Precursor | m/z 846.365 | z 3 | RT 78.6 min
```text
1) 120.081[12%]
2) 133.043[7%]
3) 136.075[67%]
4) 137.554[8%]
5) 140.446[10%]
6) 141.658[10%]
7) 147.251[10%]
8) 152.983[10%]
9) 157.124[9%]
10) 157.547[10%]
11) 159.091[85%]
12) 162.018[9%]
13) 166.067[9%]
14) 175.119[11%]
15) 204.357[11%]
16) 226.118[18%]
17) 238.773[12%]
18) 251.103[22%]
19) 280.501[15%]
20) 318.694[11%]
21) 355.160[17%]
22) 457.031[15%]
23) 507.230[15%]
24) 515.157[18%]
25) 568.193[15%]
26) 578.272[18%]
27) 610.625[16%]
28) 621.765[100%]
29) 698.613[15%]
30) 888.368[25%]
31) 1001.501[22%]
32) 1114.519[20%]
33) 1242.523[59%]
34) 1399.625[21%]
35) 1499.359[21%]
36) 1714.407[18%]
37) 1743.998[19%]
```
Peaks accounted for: 175.119 = y1 +R | 507.230 = y4 +M[+15.9949]AN | 578.272 = y5 +A | 888.368 = y7 +YM[+15.9949] | 1242.523 = y10 +PQE | 621.765 = y10++ | 251.103 = a2 | 226.118 = internal-PQ | 355.160 = internal-PQE | 136.075 = Imm-Y | 159.091 = Imm-W
Putative peptide: DYWGTGGGPLAGYPQEYM[+15.9949]AM[+15.9949]ANR, 60%
Observed mass: 2536.073 Da

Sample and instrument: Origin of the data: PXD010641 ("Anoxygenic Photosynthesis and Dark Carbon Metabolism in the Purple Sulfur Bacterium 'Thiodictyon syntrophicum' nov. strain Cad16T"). Origin (species): Candidatus Thiodictyon syntrophicum str. Cad16. The sample: strain: Cad16T; genome: GCA_002813775.1; material: cells from in situ dialysis bag culture; medium: autotrophic Pfennig's medium II; setting: Lake Cadagno chemocline, in situ. Cleavage enzyme: trypsin. How were the spectra acquired? On Q Exactive, using HCD.